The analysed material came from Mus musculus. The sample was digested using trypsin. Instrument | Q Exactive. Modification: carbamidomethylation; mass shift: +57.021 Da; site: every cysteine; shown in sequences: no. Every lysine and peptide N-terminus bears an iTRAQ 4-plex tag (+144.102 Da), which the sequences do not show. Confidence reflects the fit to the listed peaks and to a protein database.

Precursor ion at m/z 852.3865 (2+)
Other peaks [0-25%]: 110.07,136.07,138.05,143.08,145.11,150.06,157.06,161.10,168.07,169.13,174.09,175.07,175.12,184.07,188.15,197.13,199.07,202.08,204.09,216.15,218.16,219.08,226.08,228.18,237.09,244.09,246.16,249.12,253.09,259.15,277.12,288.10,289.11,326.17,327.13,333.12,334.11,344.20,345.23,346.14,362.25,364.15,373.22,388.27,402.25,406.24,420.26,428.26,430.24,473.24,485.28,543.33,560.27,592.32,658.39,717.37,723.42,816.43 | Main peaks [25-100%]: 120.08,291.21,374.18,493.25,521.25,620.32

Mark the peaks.
120.08 (imm. F); 145.11 (cleaved tag); 150.06 (y1); 157.06 (int SS-18); 169.13 (int VP-28); 174.09 (int SN-28); 175.07 (int SS); 184.07 (int SN-18); 197.13 (int VP); 202.08 (int SN); 219.08 (y2-18); 237.09 (y2); 249.12 (int FE-28); 259.15 (b1); 277.12 (int FE); 289.11 (int SSN); 333.12 (y3-18); 334.11 (y3-17); 344.20 (int FVP); 346.14 (int FES-18); 364.15 (int FES); 374.18 (b2); 473.24 (int PVFE); 493.25 (a3); 521.25 (b3); 560.27 (int PVFES); 592.32 (a4); 620.32 (b4); 717.37 (b5); 816.43 (b6)

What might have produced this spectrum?
NDFVPVFESSSNSM
P(correct): 99%

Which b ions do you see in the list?
b1, b2, b3, b4, b5 and b6.

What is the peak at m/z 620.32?
At m/z 620.32 the ion is b4, which denotes the first 4 residues (NDFV), charge 1+.

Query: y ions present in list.
y1 and y2.

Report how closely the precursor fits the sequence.
m/z (calc) = 852.3888; error = -2.7 ppm.